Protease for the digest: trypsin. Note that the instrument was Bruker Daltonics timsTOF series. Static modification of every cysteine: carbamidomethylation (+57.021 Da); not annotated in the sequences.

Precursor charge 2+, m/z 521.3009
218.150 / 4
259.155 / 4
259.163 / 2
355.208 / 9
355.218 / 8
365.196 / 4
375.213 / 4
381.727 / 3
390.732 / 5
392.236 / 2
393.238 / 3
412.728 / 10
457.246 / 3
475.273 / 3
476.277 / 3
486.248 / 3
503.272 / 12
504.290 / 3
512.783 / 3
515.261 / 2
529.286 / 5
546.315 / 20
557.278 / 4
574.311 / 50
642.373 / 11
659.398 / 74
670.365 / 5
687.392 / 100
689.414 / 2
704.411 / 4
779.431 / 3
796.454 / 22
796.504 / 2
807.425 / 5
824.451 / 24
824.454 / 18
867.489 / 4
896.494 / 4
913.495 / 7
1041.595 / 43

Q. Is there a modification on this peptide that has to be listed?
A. No, none to report.

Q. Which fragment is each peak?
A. y_2+ 218.150 | y_3+ 355.208 | b_3+ 375.213 | b_4+ 503.272 | b_5+ 574.311 | b_6+ 687.392 | b_7+ 824.451 | b_7++ 412.728 | b_4-NH3+ 486.248 | b_5-NH3+ 557.278 | b_6-NH3+ 670.365 | b_7-NH3+ 807.425 | a_4+ 475.273 | a_5+ 546.315 | a_6+ 659.398 | a_7+ 796.454 | parent-NH3++ 512.783 | parent+ 1041.595

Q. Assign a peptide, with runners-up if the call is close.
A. RFAQAIHAK
Confidence: high

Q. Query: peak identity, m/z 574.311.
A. m/z 574.311 corresponds to b_5+, i.e. the first 5 residues (RFAQA), charge 1+.

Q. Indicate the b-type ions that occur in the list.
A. b3, b4, b5, b6 and b7.